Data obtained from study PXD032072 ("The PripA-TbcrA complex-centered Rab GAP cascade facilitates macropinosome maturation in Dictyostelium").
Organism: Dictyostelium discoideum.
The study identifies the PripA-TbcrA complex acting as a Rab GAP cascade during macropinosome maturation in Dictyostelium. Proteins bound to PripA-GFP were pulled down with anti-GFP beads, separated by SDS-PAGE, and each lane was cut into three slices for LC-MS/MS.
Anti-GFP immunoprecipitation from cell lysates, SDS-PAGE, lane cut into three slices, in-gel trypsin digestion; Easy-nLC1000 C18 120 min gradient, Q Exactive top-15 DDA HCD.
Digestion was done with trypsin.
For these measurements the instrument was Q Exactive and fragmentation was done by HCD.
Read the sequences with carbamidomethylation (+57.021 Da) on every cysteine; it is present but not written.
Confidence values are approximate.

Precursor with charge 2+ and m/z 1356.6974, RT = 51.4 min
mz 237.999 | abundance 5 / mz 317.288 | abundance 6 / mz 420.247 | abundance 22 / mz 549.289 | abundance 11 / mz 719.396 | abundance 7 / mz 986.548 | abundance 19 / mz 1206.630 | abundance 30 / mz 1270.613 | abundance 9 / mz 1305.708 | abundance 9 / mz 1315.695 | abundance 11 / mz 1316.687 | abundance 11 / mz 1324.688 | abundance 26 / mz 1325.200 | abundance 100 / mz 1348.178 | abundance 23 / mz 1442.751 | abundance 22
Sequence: SGSISAM[Oxidation]ELQHLHVGYGPLGIETATK
Estimated confidence: highly likely, 90%
Modifications: oxidation on M7
Chemical formula: C118H190N32O39S
Error: +7.9 ppm
Explained intensity: 57%
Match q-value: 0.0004
Protein match: Penta-EF hand domain-containing protein 1 (pefA, Q95YL5)
Residues: 50-75
Protein's organism: Dictyostelium discoideum
Precursor neutral mass: 2711.380 Da
Fragment matches: 420.247 = y4 | 549.289 = y5 | 719.396 = y7 | 986.548 = y10 | 1206.630 = y12 | 1305.708 = y13 | 1270.613 = b12 | 1442.751 = b14-CH4SO | 1324.688 = precursor-CH4SO^2+ | 1348.178 = precursor-NH3^2+